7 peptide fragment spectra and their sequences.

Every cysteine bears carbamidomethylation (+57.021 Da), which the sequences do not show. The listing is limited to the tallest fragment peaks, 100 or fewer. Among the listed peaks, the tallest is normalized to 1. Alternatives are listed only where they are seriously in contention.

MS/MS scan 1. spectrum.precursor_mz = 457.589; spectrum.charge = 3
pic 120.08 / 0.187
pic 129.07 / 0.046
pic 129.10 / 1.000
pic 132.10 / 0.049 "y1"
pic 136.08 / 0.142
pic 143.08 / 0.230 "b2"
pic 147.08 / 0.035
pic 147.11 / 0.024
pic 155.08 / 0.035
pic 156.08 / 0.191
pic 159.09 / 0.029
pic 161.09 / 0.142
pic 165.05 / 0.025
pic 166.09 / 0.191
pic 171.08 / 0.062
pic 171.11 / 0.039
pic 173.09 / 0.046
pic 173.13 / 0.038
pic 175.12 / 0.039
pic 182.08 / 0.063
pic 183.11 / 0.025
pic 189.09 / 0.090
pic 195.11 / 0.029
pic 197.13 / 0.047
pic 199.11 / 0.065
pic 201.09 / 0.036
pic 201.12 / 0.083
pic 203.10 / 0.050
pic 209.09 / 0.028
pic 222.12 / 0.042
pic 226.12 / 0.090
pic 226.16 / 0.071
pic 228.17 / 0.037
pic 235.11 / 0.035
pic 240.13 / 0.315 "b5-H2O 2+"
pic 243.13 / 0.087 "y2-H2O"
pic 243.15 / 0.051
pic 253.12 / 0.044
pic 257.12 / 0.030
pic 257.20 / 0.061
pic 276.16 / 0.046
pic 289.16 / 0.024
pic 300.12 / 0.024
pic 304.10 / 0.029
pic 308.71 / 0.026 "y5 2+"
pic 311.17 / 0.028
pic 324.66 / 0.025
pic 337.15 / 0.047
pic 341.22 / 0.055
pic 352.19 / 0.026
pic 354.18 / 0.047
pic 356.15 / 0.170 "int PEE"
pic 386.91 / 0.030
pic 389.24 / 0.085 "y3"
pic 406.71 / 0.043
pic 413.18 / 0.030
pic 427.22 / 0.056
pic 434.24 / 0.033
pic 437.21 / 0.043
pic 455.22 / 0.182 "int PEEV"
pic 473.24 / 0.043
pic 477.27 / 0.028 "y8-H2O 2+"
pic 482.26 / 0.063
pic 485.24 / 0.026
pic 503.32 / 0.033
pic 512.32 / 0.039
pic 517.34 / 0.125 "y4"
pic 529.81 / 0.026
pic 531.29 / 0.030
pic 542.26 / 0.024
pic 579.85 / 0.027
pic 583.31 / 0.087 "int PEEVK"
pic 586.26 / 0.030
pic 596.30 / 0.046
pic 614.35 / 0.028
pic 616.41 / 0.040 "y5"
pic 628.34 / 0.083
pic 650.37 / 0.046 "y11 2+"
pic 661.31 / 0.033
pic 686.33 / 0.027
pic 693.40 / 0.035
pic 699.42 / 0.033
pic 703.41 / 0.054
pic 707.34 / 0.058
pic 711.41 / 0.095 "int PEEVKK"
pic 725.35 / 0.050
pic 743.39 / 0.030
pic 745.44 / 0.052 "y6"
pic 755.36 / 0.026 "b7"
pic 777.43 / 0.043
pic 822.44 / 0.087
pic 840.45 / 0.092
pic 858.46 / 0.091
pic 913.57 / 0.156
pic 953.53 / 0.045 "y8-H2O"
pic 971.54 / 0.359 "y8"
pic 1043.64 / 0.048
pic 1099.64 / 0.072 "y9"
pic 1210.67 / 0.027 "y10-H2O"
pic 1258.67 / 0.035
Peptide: AAEKPEEVKKEL - 0.99
Calculated monoisotopic mass: 1369.7453 Da; Precursor neutral mass: 1369.745 Da

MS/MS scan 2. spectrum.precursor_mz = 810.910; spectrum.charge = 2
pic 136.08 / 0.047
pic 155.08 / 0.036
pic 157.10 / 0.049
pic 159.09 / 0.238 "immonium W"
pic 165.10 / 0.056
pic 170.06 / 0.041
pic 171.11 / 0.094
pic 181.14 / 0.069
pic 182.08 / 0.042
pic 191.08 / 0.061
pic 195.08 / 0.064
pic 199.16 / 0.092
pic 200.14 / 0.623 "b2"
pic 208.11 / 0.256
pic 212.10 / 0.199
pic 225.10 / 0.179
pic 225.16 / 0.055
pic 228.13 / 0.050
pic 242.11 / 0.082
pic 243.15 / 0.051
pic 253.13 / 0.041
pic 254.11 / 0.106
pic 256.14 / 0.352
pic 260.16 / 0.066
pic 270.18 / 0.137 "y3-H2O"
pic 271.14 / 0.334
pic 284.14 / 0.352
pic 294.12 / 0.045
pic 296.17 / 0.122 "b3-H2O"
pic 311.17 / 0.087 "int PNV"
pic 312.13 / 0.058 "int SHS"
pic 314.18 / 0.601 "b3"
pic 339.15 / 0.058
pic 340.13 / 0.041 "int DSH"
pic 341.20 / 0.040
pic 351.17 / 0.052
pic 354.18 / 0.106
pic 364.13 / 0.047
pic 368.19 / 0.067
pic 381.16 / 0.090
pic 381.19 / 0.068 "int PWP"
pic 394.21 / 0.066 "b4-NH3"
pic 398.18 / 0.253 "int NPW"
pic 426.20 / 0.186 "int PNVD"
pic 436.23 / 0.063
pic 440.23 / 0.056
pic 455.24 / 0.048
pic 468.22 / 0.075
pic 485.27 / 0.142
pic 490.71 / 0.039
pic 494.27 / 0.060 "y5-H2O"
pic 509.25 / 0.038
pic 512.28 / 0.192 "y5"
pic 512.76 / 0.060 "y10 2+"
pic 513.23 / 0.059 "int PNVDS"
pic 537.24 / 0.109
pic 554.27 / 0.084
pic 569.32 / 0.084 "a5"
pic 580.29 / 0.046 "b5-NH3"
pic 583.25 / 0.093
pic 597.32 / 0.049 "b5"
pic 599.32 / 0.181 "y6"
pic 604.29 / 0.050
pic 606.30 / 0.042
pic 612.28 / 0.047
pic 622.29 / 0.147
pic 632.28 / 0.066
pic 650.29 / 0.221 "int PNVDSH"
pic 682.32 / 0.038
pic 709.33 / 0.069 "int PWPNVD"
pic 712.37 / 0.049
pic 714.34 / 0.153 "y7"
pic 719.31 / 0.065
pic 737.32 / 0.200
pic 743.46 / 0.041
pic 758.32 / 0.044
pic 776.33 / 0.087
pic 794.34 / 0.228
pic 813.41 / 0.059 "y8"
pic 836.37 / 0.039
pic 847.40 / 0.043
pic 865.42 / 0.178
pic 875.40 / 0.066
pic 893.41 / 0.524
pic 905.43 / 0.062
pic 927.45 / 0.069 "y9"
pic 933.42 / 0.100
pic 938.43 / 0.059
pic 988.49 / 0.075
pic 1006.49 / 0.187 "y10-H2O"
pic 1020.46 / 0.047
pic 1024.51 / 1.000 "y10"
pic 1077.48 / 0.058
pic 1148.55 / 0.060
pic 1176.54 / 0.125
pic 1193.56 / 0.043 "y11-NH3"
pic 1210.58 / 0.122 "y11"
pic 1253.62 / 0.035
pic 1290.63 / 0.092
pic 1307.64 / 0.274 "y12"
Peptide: AKNPWPNVDSHSGVL - 0.99
Calculated monoisotopic mass: 1619.8056 Da; Precursor neutral mass: 1619.805 Da

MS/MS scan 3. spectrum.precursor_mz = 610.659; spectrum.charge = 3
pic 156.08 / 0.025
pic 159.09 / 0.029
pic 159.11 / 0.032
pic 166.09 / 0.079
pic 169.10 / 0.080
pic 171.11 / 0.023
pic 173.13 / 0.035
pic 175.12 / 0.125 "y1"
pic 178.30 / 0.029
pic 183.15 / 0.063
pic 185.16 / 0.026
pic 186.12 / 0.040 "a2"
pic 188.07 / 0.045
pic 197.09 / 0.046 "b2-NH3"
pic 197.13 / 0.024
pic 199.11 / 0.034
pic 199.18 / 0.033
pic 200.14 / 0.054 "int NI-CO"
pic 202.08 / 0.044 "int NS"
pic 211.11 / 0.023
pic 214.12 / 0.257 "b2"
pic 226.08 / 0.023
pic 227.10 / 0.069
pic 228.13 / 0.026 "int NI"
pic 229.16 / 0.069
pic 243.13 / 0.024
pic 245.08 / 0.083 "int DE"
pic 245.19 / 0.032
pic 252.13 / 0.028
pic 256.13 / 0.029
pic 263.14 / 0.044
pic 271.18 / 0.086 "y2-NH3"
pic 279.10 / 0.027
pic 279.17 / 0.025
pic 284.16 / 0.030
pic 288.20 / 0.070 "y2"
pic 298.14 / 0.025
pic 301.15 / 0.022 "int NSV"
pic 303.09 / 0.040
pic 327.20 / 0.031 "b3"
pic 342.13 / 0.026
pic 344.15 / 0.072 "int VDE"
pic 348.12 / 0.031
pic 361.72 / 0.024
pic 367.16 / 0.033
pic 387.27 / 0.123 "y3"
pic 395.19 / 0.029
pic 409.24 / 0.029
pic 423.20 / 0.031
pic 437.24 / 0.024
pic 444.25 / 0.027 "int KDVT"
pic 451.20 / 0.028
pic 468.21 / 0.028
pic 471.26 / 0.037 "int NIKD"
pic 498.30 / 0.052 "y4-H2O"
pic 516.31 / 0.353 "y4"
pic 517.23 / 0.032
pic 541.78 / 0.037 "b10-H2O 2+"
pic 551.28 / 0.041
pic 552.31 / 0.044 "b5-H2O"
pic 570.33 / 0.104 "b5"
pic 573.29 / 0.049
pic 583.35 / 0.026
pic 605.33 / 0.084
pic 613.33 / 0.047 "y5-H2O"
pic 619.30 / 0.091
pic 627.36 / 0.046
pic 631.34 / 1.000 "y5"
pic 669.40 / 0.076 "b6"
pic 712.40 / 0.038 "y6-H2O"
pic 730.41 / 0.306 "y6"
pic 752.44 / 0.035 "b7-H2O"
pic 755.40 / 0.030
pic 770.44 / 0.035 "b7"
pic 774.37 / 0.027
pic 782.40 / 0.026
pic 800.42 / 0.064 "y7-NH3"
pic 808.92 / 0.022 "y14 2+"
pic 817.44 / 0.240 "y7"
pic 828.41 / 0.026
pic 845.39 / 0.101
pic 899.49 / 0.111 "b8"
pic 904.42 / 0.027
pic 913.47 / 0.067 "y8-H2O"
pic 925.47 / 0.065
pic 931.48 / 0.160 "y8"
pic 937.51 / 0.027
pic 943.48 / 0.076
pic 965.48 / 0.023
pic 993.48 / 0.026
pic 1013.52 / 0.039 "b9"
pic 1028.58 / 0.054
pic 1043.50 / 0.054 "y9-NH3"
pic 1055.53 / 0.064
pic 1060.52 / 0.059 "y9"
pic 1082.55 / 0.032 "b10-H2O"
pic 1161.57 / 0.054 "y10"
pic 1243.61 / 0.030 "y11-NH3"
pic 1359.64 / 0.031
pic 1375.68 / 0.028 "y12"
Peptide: VNIKDVTENSVDEVIR - 0.99
Calculated monoisotopic mass: 1828.9531 Da; Precursor neutral mass: 1828.955 Da

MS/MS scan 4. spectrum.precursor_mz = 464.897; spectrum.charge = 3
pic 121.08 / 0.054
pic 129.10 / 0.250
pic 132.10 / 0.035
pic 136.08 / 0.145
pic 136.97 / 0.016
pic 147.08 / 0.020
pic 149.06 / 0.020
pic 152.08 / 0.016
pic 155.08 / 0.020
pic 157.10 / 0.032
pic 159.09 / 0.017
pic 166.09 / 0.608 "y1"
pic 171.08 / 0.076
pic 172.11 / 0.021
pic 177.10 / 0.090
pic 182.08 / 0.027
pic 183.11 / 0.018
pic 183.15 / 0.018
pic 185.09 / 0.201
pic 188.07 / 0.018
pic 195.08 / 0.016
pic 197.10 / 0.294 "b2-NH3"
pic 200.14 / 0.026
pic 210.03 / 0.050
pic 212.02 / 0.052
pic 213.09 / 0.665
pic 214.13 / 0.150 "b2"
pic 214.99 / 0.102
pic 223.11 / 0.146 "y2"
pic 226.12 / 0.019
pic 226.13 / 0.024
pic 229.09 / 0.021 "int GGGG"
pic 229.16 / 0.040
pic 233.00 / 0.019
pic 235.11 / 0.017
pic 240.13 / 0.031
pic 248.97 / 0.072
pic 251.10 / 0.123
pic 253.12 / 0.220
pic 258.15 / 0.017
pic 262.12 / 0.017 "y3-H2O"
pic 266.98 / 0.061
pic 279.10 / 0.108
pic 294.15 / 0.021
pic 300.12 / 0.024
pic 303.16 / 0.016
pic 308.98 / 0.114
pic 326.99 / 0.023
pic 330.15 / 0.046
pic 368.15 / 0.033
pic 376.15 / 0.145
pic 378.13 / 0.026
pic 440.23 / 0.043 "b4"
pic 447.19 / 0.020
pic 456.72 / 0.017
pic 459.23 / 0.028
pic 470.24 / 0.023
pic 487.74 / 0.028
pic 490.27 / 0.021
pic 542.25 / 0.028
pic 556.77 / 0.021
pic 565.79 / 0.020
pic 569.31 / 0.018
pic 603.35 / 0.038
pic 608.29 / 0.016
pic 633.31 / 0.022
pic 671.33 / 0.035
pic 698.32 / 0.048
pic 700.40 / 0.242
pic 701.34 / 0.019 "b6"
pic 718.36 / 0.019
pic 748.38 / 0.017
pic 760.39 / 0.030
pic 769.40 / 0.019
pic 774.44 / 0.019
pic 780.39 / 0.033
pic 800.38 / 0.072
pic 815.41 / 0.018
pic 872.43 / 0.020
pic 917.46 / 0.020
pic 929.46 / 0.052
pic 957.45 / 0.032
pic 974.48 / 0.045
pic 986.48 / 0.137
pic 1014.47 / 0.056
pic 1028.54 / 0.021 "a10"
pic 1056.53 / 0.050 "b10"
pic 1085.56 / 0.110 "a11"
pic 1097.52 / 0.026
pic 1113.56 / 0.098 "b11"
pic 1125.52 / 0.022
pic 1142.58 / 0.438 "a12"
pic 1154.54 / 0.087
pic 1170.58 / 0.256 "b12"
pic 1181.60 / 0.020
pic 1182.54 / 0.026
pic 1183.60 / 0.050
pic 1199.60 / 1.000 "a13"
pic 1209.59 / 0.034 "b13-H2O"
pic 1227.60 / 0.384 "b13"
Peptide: GRPEFNR(me2)GGGGGGF - 0.85
Calculated monoisotopic mass: 1391.6694 Da; Precursor neutral mass: 1391.669 Da

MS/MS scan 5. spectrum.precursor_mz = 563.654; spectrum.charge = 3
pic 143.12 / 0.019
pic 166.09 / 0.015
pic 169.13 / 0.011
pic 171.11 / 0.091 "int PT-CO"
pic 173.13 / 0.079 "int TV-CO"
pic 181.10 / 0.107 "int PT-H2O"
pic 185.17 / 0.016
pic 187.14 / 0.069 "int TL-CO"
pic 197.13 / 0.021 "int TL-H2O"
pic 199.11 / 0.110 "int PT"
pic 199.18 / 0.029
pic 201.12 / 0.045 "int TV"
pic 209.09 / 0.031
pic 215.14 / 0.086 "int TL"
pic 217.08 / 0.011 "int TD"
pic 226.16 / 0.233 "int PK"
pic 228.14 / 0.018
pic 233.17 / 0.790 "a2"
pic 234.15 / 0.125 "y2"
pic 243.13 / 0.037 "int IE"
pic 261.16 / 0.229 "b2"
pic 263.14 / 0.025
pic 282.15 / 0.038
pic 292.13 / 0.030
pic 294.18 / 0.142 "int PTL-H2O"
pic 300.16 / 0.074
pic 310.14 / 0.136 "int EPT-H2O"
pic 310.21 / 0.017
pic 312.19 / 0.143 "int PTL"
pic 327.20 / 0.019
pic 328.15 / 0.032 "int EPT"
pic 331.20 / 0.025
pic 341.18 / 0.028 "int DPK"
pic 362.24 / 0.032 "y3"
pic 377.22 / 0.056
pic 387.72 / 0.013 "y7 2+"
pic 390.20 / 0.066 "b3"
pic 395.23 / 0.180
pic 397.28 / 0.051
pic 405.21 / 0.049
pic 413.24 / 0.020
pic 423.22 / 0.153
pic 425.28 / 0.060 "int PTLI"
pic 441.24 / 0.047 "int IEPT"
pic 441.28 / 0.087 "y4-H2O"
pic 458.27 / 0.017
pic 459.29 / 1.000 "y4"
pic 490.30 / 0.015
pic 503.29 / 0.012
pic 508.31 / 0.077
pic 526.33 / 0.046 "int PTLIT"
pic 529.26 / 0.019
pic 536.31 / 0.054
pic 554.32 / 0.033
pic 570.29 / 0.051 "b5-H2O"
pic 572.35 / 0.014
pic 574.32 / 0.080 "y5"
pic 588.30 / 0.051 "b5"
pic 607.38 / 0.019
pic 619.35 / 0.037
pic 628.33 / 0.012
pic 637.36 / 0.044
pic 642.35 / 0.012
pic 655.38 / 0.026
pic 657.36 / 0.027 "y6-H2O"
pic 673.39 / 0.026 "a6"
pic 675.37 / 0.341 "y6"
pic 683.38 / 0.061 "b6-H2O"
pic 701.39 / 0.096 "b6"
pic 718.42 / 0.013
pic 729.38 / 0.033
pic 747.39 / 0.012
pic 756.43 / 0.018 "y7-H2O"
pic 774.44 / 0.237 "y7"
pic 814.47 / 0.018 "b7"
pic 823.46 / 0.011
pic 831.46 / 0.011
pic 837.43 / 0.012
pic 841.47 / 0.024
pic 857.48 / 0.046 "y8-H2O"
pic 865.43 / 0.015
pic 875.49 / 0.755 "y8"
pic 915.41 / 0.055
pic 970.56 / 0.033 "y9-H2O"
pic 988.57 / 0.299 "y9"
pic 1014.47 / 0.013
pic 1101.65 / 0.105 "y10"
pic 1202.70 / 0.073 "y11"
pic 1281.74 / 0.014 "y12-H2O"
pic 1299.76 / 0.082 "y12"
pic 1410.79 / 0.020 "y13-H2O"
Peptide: FIEPTLITVTDPKSK - 0.99
Calculated monoisotopic mass: 1687.9396 Da; Precursor neutral mass: 1687.940 Da

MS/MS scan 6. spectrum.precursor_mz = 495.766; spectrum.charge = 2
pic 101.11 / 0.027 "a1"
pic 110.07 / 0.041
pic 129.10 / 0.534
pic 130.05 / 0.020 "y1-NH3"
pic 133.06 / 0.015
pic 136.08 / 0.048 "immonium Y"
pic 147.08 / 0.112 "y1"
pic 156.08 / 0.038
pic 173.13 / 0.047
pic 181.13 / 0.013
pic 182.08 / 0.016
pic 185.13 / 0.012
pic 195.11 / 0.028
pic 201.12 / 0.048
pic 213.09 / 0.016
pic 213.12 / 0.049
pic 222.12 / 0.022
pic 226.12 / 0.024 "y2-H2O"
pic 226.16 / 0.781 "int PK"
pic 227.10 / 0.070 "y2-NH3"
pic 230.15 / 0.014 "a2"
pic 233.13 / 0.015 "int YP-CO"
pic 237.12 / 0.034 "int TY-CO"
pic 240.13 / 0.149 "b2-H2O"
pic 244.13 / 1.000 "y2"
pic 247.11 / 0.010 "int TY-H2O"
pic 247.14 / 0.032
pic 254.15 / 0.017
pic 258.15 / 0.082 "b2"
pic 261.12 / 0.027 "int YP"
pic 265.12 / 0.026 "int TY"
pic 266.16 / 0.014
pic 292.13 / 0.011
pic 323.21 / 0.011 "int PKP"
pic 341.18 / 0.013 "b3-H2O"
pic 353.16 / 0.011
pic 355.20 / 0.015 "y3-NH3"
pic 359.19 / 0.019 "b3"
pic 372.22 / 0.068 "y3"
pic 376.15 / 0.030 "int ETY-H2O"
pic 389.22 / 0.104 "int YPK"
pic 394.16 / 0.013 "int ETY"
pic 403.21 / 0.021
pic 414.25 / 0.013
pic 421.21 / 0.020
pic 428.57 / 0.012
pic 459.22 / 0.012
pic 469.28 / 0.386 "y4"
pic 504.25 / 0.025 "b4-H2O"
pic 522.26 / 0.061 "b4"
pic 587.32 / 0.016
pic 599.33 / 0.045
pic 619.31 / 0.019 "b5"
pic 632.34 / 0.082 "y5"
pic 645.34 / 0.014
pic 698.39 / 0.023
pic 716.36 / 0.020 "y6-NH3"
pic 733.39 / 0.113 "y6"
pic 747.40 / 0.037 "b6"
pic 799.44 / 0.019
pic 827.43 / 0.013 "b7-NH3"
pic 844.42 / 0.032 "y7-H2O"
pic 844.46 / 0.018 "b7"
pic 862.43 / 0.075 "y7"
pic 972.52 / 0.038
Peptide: KETYPKPQ - 0.99
Calculated monoisotopic mass: 989.5182 Da; Precursor neutral mass: 989.517 Da

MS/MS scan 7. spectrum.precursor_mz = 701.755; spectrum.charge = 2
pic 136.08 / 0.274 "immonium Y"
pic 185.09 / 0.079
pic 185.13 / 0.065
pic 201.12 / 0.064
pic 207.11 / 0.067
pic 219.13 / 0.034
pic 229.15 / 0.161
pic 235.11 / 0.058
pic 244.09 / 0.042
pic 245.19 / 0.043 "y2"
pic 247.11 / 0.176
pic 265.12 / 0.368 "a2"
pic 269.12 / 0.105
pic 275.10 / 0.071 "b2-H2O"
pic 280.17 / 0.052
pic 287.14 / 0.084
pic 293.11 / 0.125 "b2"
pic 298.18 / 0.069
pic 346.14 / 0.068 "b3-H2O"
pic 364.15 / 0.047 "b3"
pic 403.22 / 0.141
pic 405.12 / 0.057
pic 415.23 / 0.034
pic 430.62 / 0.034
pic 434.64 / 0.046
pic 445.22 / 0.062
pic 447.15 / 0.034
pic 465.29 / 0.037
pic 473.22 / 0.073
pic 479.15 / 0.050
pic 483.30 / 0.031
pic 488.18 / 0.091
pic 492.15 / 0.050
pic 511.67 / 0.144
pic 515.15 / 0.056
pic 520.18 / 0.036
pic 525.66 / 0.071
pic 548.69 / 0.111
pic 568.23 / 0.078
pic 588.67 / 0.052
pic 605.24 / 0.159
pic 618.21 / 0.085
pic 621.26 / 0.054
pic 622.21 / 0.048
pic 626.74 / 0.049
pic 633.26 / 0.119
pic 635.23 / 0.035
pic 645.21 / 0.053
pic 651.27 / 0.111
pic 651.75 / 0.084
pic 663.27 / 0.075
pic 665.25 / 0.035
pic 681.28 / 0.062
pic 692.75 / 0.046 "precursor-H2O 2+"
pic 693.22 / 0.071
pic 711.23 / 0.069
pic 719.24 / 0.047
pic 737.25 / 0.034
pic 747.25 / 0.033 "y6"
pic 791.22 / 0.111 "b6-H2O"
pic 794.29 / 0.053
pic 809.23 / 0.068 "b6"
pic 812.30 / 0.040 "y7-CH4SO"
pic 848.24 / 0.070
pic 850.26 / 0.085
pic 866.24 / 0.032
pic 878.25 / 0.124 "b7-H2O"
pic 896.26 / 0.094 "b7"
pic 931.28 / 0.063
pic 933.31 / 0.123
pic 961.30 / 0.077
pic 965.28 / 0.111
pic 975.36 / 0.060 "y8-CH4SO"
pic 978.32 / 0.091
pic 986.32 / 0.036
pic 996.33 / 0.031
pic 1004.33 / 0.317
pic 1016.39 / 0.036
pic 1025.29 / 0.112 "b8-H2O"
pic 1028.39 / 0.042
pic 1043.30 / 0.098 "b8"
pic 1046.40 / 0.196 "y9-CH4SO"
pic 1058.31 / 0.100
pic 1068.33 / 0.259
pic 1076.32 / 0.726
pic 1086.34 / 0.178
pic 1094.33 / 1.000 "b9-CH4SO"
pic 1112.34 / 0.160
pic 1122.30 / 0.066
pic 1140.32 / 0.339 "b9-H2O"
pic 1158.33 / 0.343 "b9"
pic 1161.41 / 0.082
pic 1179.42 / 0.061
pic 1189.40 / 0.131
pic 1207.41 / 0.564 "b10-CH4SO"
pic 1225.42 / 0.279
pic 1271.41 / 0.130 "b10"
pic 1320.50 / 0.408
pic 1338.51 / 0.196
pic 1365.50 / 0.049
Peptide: EYAYEDSM(ox)DLL with a calcium ion in place of two protons (+37.947 Da) (unlocalised) - 0.90
Precursor neutral mass: 1401.495 Da

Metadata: Source organism: Caenorhabditis elegans. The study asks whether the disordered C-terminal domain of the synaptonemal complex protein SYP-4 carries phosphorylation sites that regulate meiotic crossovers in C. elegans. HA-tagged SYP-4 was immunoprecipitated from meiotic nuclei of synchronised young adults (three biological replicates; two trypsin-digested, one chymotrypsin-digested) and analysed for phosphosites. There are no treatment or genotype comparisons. The protease used was chymotrypsin.